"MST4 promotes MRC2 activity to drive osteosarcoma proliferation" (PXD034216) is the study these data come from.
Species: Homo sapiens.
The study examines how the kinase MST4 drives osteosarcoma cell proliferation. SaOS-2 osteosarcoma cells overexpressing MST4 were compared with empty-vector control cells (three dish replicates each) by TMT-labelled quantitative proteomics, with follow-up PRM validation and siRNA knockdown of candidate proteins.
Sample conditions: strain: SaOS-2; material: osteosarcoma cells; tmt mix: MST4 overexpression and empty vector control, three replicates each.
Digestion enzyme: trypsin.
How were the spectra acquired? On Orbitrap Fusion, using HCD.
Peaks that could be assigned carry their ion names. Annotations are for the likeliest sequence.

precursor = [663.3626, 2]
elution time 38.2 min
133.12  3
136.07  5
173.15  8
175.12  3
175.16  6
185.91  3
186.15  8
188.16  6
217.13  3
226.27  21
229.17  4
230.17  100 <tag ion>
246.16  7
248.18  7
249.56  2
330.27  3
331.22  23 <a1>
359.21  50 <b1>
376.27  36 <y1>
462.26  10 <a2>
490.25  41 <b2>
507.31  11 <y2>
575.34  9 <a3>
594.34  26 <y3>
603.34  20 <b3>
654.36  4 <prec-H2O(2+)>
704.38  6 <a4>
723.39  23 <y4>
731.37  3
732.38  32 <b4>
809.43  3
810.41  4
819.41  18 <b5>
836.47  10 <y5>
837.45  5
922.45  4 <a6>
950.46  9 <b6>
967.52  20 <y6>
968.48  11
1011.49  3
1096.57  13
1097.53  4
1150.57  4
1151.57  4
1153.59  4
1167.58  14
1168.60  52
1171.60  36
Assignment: (tmt)-EMIESMK(tmt) 99%
Chemical formula: C51[13C]8H102N10[15N]2O17S2 | Calculated mass: 1324.7136 Da | Precursor error: -2.3 ppm | Share of listed intensity explained: 64% | Bond coverage: 6 of 6 | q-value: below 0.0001 | From protein: NAD(P) transhydrogenase, mitochondrial (NNT, Q13423) | Location: 332-338 | Organism: Homo sapiens | Precursor neutral mass: 1324.711 Da